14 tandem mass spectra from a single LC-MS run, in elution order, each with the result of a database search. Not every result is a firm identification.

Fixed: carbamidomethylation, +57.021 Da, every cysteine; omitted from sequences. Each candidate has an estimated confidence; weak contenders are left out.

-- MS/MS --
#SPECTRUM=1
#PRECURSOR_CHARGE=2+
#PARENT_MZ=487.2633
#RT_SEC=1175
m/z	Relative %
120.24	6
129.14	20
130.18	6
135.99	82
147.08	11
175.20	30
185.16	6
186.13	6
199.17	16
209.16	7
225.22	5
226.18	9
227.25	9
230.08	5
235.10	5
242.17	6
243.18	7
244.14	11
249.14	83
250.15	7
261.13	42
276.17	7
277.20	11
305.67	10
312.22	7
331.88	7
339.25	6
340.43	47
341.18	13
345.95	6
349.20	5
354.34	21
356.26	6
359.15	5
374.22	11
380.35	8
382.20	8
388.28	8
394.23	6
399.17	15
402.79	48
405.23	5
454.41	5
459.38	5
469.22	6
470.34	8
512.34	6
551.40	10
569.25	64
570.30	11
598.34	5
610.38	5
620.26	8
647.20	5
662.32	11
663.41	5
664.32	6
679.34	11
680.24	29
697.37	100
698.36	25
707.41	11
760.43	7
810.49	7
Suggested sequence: YIQGLSHR, almost certain, 99%
Labelled peaks: 175.20 = y1; 249.14 = a2; 277.20 = b2; 312.22 = y2; 349.20 = y6++; 382.20 = y3-NH3; 388.28 = b3-NH3; 399.17 = y3; 405.23 = b3; 512.34 = y4; 569.25 = y5; 570.30 = y5 isotope; 662.32 = b6; 663.41 = b6 isotope; 679.34 = y6-H2O; 680.24 = y6-NH3; 697.37 = y6; 698.36 = y6 isotope; 810.49 = y7

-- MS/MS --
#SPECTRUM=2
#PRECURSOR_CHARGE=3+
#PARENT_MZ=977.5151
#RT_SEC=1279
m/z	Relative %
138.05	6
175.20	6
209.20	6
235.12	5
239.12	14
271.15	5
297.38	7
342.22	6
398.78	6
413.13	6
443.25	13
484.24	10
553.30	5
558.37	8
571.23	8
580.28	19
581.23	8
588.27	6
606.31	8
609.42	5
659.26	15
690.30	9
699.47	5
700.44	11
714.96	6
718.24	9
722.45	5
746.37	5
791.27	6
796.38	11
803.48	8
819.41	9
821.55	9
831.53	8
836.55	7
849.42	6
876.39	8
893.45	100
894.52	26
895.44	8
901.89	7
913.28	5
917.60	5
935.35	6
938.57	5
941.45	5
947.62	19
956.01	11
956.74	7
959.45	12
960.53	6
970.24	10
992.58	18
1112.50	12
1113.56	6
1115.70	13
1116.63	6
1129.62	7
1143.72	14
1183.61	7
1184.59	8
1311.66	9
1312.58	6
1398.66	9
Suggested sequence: VRPHTVEKPVPSSSGGDAHVPHGSQVIR, highly likely, 90%
Labelled peaks: 175.20 = y1; 239.12 = b2-NH3; 271.15 = y2-NH3; 398.78 = y7++; 659.26 = y6; 690.30 = b6; 796.38 = y7; 819.41 = b7; 876.39 = y8-NH3; 893.45 = y8; 947.62 = b8; 970.24 = b19++; 992.58 = y9 or y20++; 1115.70 = a10; 1129.62 = y10; 1143.72 = b10; 1183.61 = y11-NH3

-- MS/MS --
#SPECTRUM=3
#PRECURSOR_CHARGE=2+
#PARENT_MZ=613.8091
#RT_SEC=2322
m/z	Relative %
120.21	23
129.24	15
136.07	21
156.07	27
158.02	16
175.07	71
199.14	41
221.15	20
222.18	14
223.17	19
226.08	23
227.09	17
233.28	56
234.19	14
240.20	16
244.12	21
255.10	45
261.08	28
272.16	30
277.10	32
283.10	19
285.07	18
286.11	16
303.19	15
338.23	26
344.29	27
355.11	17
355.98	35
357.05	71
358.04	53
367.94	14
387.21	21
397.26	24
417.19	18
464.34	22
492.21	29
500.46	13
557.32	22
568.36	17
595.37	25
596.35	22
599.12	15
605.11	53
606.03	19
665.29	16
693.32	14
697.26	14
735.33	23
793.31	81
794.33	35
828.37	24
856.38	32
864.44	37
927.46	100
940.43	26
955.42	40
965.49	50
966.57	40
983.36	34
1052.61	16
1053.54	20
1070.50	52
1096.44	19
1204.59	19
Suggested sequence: LLNENSYVPR + a sodium ion in place of a proton (+21.982 Da) (site open), highly likely, 90%
Labelled peaks: 136.07 = imm Y; 158.02 = y1-NH3; 175.07 = y1; 199.14 = a2; 255.10 = y2-NH3; 272.16 = y2; 492.21 = b4; 557.32 = y9++; 605.11 = precursor-H2O++; 665.29 = a6; 693.32 = b6; 735.33 = y6; 828.37 = a7; 856.38 = b7; 955.42 = b8; 1052.61 = b9; 1096.44 = y9-NH3

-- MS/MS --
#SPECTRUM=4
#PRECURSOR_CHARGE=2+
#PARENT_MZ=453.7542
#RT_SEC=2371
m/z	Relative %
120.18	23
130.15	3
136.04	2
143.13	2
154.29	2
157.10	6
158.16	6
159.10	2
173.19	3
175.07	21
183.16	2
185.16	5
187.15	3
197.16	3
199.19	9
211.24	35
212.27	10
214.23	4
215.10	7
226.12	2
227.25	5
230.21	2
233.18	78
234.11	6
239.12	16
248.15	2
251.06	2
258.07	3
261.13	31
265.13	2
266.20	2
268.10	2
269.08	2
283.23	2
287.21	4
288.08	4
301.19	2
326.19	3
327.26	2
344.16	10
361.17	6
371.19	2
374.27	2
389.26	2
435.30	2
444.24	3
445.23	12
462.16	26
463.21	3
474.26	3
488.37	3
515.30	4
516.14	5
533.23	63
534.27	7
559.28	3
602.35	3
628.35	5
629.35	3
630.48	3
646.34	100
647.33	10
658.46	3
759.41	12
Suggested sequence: FLIATGER, almost certain, 99%
Labelled peaks: 157.10 = y1-H2O; 175.07 = y1; 233.18 = a2; 261.13 = b2; 344.16 = y3-NH3; 361.17 = y3; 374.27 = b3; 444.24 = y4-H2O; 462.16 = y4; 463.21 = y4 isotope; 515.30 = y5-H2O; 533.23 = y5; 534.27 = y5 isotope; 628.35 = y6-H2O; 646.34 = y6; 647.33 = y6 isotope; 759.41 = y7

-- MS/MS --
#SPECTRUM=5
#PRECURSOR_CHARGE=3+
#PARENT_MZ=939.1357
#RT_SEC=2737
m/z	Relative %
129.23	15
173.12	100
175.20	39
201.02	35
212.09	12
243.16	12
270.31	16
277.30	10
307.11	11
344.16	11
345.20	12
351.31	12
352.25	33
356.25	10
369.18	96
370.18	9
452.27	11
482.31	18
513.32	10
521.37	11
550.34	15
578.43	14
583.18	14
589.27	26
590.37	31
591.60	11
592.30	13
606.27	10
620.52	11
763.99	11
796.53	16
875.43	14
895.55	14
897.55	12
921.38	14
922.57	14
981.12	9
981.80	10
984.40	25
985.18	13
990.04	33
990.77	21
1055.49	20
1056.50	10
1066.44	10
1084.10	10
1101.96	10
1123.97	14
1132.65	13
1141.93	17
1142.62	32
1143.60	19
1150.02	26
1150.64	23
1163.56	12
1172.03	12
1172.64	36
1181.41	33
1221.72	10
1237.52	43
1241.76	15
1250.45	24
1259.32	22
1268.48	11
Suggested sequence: unidentified

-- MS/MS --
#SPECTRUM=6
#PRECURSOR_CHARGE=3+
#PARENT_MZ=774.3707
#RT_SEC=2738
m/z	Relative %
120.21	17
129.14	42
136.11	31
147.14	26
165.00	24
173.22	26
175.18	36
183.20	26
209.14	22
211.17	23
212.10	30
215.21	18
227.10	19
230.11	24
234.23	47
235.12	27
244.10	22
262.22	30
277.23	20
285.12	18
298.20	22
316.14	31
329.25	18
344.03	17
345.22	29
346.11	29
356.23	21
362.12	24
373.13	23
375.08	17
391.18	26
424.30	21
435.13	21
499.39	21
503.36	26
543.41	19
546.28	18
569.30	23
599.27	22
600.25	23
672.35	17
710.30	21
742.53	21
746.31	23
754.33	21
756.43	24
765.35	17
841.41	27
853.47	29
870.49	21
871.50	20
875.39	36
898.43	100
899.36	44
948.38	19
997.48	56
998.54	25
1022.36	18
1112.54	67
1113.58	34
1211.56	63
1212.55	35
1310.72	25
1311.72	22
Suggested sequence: LSDFTGCTQVVDVGSGQGHLSR picked at isotope +1, almost certain, 99%
Labelled peaks: 120.21 = imm F; 175.18 = y1; 183.20 = b2-H2O; 244.10 = y2-H2O; 262.22 = y2; 285.12 = y5++; 298.20 = b3-H2O; 316.14 = b3; 375.08 = y3; 499.39 = y10++; 546.28 = b5-H2O; 569.30 = y5; 754.33 = y7; 841.41 = y8; 898.43 = y9; 899.36 = y9 isotope; 997.48 = y10; 998.54 = y10 isotope; 1112.54 = y11; 1113.58 = y11 isotope; 1211.56 = y12; 1212.55 = y12 isotope; 1310.72 = y13; 1311.72 = y13 isotope

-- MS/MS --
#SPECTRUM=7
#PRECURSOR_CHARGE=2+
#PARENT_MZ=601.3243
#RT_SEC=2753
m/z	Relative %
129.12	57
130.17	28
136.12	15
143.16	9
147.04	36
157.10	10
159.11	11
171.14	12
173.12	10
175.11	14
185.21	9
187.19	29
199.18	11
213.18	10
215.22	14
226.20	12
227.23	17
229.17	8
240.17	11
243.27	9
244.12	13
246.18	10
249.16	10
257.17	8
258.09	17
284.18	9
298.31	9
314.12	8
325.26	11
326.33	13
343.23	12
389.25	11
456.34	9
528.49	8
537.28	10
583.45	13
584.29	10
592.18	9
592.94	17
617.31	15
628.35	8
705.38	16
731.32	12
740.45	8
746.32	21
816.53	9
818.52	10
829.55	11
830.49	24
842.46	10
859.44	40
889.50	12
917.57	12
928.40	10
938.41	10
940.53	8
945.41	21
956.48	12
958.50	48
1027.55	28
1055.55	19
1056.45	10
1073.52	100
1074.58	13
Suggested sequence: KDVLETFTVK with a sodium ion in place of a proton (+21.982 Da) (unlocalised), highly likely, 90%
Labelled peaks: 129.12 = y1-H2O; 147.04 = y1; 226.20 = b2-H2O; 229.17 = y2-NH3; 244.12 = b2; 246.18 = y2; 298.31 = y5++; 325.26 = b3-H2O; 343.23 = b3; 456.34 = b4; 537.28 = y9++; 592.18 = precursor-H2O++; 746.32 = y6; 842.46 = y7-NH3; 859.44 = y7; 938.41 = b8-H2O; 940.53 = y8-H2O; 956.48 = b8; 958.50 = y8; 1027.55 = a9; 1055.55 = b9; 1056.45 = b9 isotope; 1073.52 = y9; 1074.58 = y9 isotope

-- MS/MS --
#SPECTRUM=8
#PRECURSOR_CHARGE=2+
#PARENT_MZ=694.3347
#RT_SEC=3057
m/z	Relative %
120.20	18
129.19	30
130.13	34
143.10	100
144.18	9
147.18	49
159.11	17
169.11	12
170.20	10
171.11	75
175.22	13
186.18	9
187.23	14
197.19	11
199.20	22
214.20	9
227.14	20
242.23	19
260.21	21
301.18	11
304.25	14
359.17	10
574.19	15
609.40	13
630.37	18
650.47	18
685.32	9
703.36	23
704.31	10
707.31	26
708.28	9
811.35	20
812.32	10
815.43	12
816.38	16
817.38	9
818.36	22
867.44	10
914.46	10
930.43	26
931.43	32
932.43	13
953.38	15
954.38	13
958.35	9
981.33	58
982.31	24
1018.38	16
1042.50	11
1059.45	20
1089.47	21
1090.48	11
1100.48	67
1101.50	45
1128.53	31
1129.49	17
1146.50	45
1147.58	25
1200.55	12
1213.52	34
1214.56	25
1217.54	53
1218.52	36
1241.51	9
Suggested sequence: AVASQLDCNFLK and a sodium ion in place of a proton (+21.982 Da), position not fixed by the fragments, highly likely, 90%
Labelled peaks: 120.20 = imm F; 129.19 = y1-H2O; 130.13 = y1-NH3; 143.10 = a2; 147.18 = y1; 171.11 = b2; 214.20 = a3; 242.23 = b3 or y2-H2O; 260.21 = y2; 301.18 = a4; 609.40 = y10++; 685.32 = precursor-H2O++; 707.31 = b7; 708.28 = b7 isotope; 818.36 = y6; 867.44 = b8; 931.43 = y7; 932.43 = y7 isotope; 953.38 = a9; 981.33 = b9; 982.31 = b9 isotope; 1042.50 = y8-NH3; 1059.45 = y8; 1128.53 = b10; 1146.50 = y9; 1147.58 = y9 isotope; 1200.55 = y10-NH3; 1217.54 = y10; 1218.52 = y10 isotope; 1241.51 = b11

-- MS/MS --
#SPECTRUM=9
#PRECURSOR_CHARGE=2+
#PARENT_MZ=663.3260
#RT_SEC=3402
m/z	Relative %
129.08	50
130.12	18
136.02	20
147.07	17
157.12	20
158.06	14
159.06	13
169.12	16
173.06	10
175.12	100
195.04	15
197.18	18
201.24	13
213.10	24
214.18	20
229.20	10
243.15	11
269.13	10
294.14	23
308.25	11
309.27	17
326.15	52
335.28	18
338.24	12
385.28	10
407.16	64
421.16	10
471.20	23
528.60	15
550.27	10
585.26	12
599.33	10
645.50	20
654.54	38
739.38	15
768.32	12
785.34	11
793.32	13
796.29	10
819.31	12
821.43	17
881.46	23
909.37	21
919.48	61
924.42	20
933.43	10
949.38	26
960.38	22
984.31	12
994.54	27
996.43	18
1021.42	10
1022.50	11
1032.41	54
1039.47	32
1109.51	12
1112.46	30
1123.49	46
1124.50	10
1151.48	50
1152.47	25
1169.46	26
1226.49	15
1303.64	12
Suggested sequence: GVIDMGNSLIER, carrying a sodium ion in place of a proton (+21.982 Da) at an undetermined site, highly likely, 90%
Labelled peaks: 129.08 = a2; 157.12 = b2; 175.12 = y1; 407.16 = b4; 585.26 = y10++; 599.33 = y5-H2O; 654.54 = precursor-H2O++; 768.32 = a8; 796.29 = b8; 909.37 = b9; 919.48 = y8; 1022.50 = b10; 1151.48 = b11; 1169.46 = y10

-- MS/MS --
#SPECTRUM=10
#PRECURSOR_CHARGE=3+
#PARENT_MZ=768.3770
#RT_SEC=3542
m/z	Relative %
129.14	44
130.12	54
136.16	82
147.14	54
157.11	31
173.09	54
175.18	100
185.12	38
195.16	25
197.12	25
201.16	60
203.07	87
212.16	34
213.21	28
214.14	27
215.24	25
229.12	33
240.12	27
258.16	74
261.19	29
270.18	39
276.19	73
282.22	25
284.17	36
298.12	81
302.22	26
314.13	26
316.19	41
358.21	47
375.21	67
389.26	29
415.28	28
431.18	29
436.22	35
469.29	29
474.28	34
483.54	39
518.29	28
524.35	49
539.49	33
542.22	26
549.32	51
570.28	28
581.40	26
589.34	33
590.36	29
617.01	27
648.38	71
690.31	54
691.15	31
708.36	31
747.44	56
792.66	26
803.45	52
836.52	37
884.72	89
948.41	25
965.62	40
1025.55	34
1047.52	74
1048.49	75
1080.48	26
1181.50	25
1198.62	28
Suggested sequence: DAALKAGNKHNTNTATPFCNR picked at isotope +2, more likely than not, 80%
Labelled peaks: 157.11 = y1-H2O; 175.18 = y1; 240.12 = b3-H2O; 258.16 = b3; 314.13 = b7++; 431.18 = y3-H2O; 570.28 = b6; 648.38 = y11++; 948.41 = y8-H2O; 1080.48 = y9; 1181.50 = y10

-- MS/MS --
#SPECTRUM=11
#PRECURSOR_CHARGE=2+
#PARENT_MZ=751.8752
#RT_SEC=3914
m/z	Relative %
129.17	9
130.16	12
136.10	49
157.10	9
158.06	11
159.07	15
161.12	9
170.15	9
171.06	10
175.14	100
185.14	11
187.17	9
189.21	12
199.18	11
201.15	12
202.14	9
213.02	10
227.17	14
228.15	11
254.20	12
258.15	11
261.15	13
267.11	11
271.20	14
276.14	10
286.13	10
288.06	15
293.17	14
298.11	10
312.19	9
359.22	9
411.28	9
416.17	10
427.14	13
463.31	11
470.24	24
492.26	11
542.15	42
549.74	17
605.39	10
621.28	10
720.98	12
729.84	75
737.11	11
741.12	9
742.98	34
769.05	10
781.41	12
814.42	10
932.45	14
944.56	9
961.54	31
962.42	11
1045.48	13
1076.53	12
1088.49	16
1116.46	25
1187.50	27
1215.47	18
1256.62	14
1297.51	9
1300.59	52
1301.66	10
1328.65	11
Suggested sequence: TSSEDNLYLAVLR and a sodium ion in place of a proton (+21.982 Da), position not fixed by the fragments, highly likely, 90%
Labelled peaks: 136.10 = imm Y; 157.10 = y1-H2O; 158.06 = y1-NH3; 161.12 = a2; 171.06 = b2-H2O; 175.14 = y1; 189.21 = b2; 258.15 = b3-H2O; 271.20 = y2-NH3; 276.14 = b3; 288.06 = y2; 427.14 = b4; 542.15 = b5; 742.98 = precursor-H2O++; 932.45 = b8; 944.56 = y8-NH3; 961.54 = y8; 962.42 = y8 isotope; 1045.48 = b9; 1076.53 = y9; 1088.49 = a10; 1116.46 = b10; 1187.50 = a11; 1215.47 = b11; 1300.59 = a12; 1328.65 = b12

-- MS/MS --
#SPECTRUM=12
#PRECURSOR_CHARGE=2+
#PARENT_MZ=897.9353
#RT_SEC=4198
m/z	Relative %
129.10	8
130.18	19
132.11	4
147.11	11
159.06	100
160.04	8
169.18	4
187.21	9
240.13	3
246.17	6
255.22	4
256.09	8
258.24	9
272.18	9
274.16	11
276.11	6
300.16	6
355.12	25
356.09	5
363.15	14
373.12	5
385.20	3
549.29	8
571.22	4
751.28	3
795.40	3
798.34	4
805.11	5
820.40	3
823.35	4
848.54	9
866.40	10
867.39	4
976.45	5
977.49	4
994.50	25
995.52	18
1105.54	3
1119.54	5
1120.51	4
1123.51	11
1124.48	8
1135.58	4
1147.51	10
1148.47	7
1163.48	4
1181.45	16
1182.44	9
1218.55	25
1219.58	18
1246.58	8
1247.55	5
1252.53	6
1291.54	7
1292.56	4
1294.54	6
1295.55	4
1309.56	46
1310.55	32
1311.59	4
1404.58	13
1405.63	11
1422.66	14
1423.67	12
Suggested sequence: VSWLGEEPVAGVWSEK with a sodium ion in place of a proton (+21.982 Da) (unlocalised), highly likely, 90%
Labelled peaks: 129.10 = y1-H2O; 147.11 = y1; 169.18 = b2-H2O; 187.21 = b2; 276.11 = y2; 355.12 = b3-H2O; 363.15 = y3; 373.12 = b3; 549.29 = y4; 795.40 = a7; 805.11 = y14++; 823.35 = b7; 848.54 = y15++; 1105.54 = y10-H2O; 1119.54 = a11; 1123.51 = y10; 1124.48 = y10 isotope; 1147.51 = b11; 1148.47 = b11 isotope; 1218.55 = a12; 1246.58 = b12; 1247.55 = b12 isotope; 1252.53 = y11; 1291.54 = y12-H2O; 1309.56 = y12; 1310.55 = y12 isotope; 1404.58 = y13-H2O or a13; 1422.66 = y13; 1423.67 = y13 isotope

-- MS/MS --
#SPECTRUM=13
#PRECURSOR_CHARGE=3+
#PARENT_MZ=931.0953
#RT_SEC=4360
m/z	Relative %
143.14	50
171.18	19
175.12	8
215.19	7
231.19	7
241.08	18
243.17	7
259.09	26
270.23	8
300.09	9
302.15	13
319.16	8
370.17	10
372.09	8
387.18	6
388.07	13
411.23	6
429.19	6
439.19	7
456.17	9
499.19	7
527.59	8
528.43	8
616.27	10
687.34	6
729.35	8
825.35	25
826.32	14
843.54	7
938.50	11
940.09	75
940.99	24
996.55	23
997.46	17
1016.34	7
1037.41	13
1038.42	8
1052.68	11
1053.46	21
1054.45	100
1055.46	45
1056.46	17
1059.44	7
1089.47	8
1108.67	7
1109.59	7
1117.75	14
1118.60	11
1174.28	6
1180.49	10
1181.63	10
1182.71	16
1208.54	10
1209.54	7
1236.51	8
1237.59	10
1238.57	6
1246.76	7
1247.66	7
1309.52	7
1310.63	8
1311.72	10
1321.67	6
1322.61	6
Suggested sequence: no peptide assigned

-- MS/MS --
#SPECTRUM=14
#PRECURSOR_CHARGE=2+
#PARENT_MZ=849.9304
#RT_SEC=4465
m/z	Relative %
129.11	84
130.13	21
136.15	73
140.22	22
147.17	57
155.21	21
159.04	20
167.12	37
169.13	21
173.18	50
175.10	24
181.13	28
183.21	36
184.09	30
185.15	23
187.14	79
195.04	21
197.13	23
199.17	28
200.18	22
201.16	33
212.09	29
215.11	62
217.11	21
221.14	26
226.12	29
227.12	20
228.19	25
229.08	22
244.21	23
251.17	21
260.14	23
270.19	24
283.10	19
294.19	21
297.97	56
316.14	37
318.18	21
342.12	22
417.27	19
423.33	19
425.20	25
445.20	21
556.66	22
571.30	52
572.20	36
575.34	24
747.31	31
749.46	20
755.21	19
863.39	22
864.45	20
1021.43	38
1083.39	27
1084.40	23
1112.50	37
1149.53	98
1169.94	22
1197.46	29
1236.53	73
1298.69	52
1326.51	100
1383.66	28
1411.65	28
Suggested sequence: DVTFSPATIENELIK with a sodium ion in place of a proton (+21.982 Da) (unlocalised), highly likely, 90%
Labelled peaks: 129.11 = y1-H2O; 147.17 = y1; 187.14 = a2; 197.13 = b2-H2O; 215.11 = b2; 260.14 = y2; 316.14 = b3; 445.20 = b4-H2O; 575.34 = y10++; 863.39 = y7-NH3; 1083.39 = b10; 1084.40 = b10 isotope; 1149.53 = y10; 1197.46 = b11; 1236.53 = y11; 1326.51 = b12; 1383.66 = y12; 1411.65 = a13

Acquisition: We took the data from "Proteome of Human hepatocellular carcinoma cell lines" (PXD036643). This one is from Homo sapiens. Proteomic profiling of nine commonly used hepatocellular carcinoma cell lines, with each cell line's digest fractionated by high-pH reversed-phase chromatography into six fractions and analysed by data-dependent LC-MS/MS. The aim is a proteome overview of the cell lines and a spectral library for DIA quantification. The runs here are the six fractions of one replicate of the HCCLM3 cell line. Recorded for this sample: run type: fraction series; strain: HCCLM3; material: cultured cells; health: hepatocellular carcinoma; medium: DMEM with 10% fetal bovine serum; extract: whole-cell lysate tryptic peptides, high-pH reversed-phase fractionated; fraction: 4. The enzyme used for digestion was trypsin. Instrument = Q Exactive HF; fragmentation = HCD. The fragment scans are low resolution (about ±0.5 m/z).